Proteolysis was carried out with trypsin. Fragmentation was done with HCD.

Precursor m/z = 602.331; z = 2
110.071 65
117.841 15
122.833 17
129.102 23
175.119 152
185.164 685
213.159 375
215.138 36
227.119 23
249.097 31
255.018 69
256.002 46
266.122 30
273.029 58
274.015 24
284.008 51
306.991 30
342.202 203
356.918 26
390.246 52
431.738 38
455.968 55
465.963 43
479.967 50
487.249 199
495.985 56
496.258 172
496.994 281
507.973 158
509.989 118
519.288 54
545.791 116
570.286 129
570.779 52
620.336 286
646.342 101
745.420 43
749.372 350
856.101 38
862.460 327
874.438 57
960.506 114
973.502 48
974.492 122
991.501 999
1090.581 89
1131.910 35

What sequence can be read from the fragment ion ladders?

The precursor appears at m/z 602.331 with charge 2+; its neutral mass is 1202.647 Da.

y series from the C-terminal end, starting value H2O + H+ (19.018):
y1 175.119: +156.101 = R
y3 390.246: +215.127 = a gap that fits K + S (order open)
y4 519.288: +129.042 = E
y5 620.336: +101.048 = T
y6 749.372: +129.036 = E
y7 862.460: +113.088 = L/I
y8 991.501: +129.041 = a mass that would fit E
y9 1090.581: +99.080 = V
Subtract the last y ion from the whole peptide (MH+): 113.07 = L/I

b series, N-terminal end first, starting from the mass of a proton (1.007):
b2 213.159: +212.152 = a gap that fits L/I + V (order open)
b3 342.202: +129.043 = a mass that would fit E

What the steps support is LV(129.043 Da)LETE(215.127 Da)R; they leave the rest open. Read L as L or I.

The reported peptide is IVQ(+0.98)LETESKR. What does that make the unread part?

129.043: Q(+0.98), 129.043 by calculation
215.127: SK, 215.127 by calculation
The peptide's calculated mass is 1202.651 Da.

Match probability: 99%
What each peak is: 991.50 -> y8, 185.16 -> a2, 213.16 -> b2, 749.37 -> y6, 862.46 -> y7, 620.34 -> y5, 342.20 -> b3, 487.25 -> y8-H2O++, 496.26 -> y8++, 175.12 -> y1, 545.79 -> y9++, 1090.58 -> y9, 519.29 -> y4, 390.25 -> y3, 973.50 -> y8-H2O, 431.74 -> y7++